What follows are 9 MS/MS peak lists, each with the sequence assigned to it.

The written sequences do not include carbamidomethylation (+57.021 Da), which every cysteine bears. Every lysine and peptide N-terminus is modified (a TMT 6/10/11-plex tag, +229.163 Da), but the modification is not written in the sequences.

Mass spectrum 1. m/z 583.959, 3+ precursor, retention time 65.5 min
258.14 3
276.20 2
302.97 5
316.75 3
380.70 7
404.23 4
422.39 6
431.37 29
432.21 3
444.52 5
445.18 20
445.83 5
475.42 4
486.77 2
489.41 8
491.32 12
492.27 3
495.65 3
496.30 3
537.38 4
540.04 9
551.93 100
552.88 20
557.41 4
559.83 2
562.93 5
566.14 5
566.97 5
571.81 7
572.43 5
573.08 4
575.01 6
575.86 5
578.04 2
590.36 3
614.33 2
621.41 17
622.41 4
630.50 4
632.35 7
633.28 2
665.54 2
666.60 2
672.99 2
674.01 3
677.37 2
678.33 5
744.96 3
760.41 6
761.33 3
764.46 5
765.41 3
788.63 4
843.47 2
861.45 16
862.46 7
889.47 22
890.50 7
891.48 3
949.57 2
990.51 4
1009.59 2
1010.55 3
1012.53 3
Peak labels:
431.37 y8^2
889.47 b5
445.18 b5^2
621.41 b9-H2O^2
861.45 y8
491.32 y4
632.35 b3
862.46 y8 isotope
890.50 b5 isotope
760.41 b4
764.46 y7
404.23 y3
990.51 y9
765.41 y7 isotope
590.36 y5
492.27 y4 isotope
761.33 b4 isotope
258.14 y2-H2O
633.28 b3 isotope
614.33 b3-H2O
559.83 y10^2
677.37 y6
276.20 y2
Sequences that fit:
1) ECIQEPSSVSQTR: 99%
Protein: Utrophin (UTRN, P46939)
Residues: 2184-2196
Neutral mass: 1748.855 Da

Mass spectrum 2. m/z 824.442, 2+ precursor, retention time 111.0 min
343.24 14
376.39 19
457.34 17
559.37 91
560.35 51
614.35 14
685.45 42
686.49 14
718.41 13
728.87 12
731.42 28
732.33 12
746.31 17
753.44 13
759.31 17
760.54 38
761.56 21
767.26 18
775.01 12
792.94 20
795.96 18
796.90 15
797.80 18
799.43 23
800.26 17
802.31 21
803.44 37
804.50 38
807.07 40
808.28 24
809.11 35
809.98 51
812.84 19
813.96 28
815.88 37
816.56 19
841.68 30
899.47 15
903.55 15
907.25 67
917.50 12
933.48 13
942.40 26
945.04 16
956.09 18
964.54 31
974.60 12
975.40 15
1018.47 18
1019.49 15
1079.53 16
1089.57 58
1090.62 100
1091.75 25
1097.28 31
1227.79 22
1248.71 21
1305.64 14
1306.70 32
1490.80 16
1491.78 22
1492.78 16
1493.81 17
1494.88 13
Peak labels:
559.37 y5
1089.57 b9
804.50 b6
815.88 parent-H2O^2
731.42 y7
1018.47 y10
899.47 b7-H2O
1019.49 y10 isotope
1305.64 y13
343.24 b1
917.50 b7
974.60 b8
732.33 y7 isotope
Sequences that fit:
1) LSSLSSLGDSAPER: 90%
Protein: Rho guanine nucleotide exchange factor 11 (ARHGEF11, O15085)
Residues: 12-25
Neutral mass: 1646.869 Da

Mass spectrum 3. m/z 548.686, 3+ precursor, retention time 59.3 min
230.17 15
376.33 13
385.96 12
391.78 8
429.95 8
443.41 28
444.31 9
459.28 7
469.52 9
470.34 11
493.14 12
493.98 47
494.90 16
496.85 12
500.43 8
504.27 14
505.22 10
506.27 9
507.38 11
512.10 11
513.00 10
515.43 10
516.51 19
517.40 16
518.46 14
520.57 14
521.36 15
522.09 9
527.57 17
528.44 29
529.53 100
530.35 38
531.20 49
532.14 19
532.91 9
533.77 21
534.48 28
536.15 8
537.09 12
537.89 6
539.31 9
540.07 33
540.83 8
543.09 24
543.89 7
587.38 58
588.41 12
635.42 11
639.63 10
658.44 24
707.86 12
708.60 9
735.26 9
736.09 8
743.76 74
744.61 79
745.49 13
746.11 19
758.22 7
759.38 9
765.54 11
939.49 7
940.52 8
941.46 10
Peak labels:
529.53 b6^2
587.38 y3
493.98 b5^2
443.41 b4^2
658.44 y4 or y8^2
376.33 y1
588.41 y3 isotope
759.38 y5
940.52 y7-H2O
Sequences that fit:
1) VKAQTAPNK: 98%
Protein: Alanine--tRNA ligase, cytoplasmic (AARS1, P49588)
Residues: 781-789
Neutral mass: 1643.036 Da

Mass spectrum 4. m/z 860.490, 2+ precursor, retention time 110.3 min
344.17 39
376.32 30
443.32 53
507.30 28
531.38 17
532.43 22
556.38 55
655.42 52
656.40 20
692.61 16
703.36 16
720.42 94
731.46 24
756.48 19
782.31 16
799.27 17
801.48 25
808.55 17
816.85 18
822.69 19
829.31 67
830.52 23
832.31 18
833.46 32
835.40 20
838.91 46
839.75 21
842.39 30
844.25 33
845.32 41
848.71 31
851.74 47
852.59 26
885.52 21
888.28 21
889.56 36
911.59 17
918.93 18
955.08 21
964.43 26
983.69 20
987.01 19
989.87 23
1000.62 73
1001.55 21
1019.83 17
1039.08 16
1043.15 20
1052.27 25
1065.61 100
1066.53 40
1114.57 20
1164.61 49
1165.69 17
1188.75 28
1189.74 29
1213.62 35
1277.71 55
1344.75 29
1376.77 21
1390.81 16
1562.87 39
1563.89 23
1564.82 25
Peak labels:
1065.61 y7
720.42 y4
1000.62 b7
1277.71 y9
556.38 b3
443.32 b2
655.42 b4
1164.61 y8
851.74 parent-H2O^2
1066.53 y7 isotope
344.17 b1
1213.62 b9
376.32 y1
1344.75 b10
507.30 y2
964.43 y6
1001.55 b7 isotope
1376.77 y10
885.52 b6
1114.57 b8
835.40 y5
656.40 b4 isotope
756.48 b5
1165.69 y8 isotope
703.36 y4-NH3
Sequences that fit:
1) NVLVTEDNVMK: 99%
Neutral mass: 1718.965 Da

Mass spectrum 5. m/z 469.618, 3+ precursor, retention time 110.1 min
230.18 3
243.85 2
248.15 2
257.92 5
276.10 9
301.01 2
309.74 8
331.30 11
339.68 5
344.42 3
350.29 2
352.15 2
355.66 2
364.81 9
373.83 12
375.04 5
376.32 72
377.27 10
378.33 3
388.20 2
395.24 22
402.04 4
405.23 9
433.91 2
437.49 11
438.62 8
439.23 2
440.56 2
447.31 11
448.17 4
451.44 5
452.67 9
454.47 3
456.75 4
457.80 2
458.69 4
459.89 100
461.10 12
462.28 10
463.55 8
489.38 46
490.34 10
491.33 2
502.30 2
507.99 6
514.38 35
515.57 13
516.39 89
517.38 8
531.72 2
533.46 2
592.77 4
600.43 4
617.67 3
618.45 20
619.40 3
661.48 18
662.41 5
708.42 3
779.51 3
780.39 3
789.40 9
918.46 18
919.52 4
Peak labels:
459.89 b6^2
516.39 b7^2
376.32 y1
489.38 y2
514.38 b3
395.24 b5^2
618.45 y3
661.48 b4
918.46 b6
515.57 b3 isotope
373.83 y4^2
331.30 b4^2
447.31 y5^2
490.34 y2 isotope
377.27 y1 isotope
364.81 y4-H2O^2
789.40 b5
309.74 y3^2
662.41 b4 isotope
919.52 b6 isotope
600.43 y3-H2O
619.40 y3 isotope
Sequences that fit:
1) NAVFQELK: 99%
Protein: Amphoterin-induced protein 2 (AMIGO2, Q86SJ2)
Residues: 134-141
Neutral mass: 1405.832 Da

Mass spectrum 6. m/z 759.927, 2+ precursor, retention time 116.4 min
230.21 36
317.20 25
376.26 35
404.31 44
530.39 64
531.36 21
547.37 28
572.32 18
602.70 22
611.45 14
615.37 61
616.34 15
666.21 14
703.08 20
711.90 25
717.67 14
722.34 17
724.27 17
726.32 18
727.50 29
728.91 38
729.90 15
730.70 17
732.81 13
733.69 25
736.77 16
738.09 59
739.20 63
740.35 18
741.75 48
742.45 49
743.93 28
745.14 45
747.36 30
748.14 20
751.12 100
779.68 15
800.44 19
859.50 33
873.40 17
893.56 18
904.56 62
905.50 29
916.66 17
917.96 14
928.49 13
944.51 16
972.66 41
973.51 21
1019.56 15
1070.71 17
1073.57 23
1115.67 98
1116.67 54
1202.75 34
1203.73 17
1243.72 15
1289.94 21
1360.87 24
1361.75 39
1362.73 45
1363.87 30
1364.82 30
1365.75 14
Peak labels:
751.12 parent-H2O^2
1115.67 y10
904.56 y8
615.37 b4
1116.67 y10 isotope
404.31 b2
972.66 b7
376.26 a2
1202.75 y11
859.50 b6
905.50 y8 isotope
547.37 y5
317.20 b1
1073.57 b8
973.51 b7 isotope
1203.73 y11 isotope
616.34 b4 isotope
1243.72 b10
Sequences that fit:
1) SSPNPFITGLTR: 99%
Protein: Synaptojanin-1 (SYNJ1, O43426)
Residues: 1391-1402
Neutral mass: 1517.839 Da

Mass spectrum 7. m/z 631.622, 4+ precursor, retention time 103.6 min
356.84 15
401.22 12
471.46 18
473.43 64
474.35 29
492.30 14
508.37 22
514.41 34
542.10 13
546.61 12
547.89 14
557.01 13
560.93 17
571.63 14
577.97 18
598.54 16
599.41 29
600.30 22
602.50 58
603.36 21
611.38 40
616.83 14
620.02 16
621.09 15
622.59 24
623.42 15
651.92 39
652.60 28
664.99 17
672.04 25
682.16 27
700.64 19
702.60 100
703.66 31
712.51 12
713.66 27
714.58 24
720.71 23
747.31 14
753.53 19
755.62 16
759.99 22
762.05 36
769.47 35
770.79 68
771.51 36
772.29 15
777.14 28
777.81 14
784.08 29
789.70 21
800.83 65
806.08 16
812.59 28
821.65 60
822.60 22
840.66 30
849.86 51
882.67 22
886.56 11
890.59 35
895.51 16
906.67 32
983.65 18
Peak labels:
702.60 y11^2
770.79 y12^2
821.65 y13^2
602.50 y9^2 or b10-H2O^2
611.38 b10^2
651.92 y10^2
769.47 b6
514.41 y12^3
906.67 y15^2
599.41 b4
882.67 b7
789.70 b14^2
983.65 b8
471.46 b3
560.93 b9^2
712.51 b5
401.22 y3
Sequences that fit:
1) GAIQLGITHTVGSLSTKPER: 99%
Protein: Phosphatidylinositol 4-phosphate 5-kinase type-1 alpha (PIP5K1A, Q99755)
Residues: 87-106
Neutral mass: 2522.459 Da

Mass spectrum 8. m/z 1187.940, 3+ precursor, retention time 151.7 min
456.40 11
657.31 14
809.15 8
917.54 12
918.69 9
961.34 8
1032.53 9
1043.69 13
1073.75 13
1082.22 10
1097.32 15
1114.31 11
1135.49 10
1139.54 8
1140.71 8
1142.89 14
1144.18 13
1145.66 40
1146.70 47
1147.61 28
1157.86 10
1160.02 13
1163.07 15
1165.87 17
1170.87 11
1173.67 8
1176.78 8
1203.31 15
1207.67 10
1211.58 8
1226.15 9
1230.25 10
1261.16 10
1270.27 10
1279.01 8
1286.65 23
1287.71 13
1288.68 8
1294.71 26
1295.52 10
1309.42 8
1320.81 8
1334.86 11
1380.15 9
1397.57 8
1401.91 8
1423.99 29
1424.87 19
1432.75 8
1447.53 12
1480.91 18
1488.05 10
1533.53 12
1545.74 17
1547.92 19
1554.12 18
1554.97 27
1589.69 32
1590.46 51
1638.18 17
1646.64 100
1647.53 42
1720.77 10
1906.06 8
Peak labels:
1145.66 b8
1589.69 b26^2
1423.99 b23^2
1286.65 y11
1554.12 b25^2
1287.71 y11 isotope
917.54 b14^2
1114.31 y19-H2O^2
456.40 y4
1082.22 b17^2
1720.77 b13
1032.53 b7
961.34 b6 or b15^2
1173.67 y10
Sequences that fit:
1) LCEVTEAIGDCENLSELILTENLLM[Oxidation]ALPR: 90%
Protein: Protein scribble homolog (SCRIB, Q14160)
Residues: 278-306
Neutral mass: 3560.798 Da

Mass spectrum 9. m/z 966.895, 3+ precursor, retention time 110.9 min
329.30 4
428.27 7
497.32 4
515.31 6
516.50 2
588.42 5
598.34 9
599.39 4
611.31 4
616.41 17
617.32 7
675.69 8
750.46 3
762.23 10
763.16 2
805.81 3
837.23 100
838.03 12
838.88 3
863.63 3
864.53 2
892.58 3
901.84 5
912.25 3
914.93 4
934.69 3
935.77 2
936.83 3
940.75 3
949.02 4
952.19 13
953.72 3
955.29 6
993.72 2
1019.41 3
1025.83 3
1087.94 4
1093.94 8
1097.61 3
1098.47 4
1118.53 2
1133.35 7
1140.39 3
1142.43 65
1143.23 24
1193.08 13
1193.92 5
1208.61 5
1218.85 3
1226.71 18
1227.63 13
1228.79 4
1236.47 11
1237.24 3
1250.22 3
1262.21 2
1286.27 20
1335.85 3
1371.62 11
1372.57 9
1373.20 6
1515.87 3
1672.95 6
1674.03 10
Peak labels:
837.23 y11^2
1142.43 y17^2
1226.71 b10
616.41 b4
1193.08 y18^2
952.19 y13^2
1227.63 b10 isotope
1236.47 y19^2
762.23 y17^3
598.34 b4-H2O
428.27 b2
617.32 b4 isotope
1672.95 y11
515.31 b3
1208.61 b10-H2O
599.39 b4-H2O isotope
329.30 b1
863.63 y6
1097.61 b9
750.46 y5
892.58 y12-H2O^2
1218.85 b19^2
516.50 b3 isotope
1118.53 b17^2
1262.21 b20^2
Sequences that fit:
1) VVSTPPSVTEPPEKELSTVSK: 99%
Protein: A-kinase anchor protein 1, mitochondrial (AKAP1, Q92667)
Residues: 67-87
Neutral mass: 2897.663 Da

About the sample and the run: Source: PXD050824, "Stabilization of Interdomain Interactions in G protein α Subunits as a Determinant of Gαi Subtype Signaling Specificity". Species of origin: Homo sapiens. On-bead tryptic digestion of proximity-labeled proteins, TMT 11-plex labeling, high-pH reversed-phase fractionation into eight fractions; nanoLC C18 50 cm, Orbitrap Fusion with multinotch SPS-MS3 quantitation. The enzyme used for digestion was trypsin. Which instrument and fragmentation? Orbitrap Fusion and CID. Low-resolution MS/MS; allow 0.5 m/z on fragment masses.